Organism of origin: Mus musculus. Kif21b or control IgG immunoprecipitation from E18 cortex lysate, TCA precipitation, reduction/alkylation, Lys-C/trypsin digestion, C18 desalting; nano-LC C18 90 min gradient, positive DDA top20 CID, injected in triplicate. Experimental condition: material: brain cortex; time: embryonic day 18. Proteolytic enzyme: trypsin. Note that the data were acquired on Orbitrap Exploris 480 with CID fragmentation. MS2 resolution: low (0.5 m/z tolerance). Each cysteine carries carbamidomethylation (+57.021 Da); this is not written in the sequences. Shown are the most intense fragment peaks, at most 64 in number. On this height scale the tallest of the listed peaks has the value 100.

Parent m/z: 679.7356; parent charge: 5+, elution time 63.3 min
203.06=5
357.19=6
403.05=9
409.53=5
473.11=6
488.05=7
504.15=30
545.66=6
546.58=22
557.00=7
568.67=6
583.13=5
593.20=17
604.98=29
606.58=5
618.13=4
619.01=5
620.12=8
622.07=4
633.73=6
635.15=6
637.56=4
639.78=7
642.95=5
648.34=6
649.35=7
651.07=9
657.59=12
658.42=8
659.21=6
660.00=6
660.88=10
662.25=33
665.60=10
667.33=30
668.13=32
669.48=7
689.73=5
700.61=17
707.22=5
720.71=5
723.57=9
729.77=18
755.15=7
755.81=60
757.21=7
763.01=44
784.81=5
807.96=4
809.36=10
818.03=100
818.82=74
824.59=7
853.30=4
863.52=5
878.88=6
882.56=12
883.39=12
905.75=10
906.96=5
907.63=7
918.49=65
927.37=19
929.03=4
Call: QSSGLYSLSSVVSVTSSSQPVTCNVAHPATN(+0.98)TK
Probability: 0.40
Alternatives: QSSGLYSLSSVVSVTSSSQPVTCN(+0.98)VAHPATNTK (confidence 0.35)
Neutral mass: 3393.642 Da
Ion assignments, assuming the first: 473.11 b5, 604.98 b12²⁺ or y17³⁺, 668.13 y19³⁺, 723.57 b7, 729.77 y21³⁺, 755.81 y14²⁺, 763.01 y22³⁺, 863.52 y16²⁺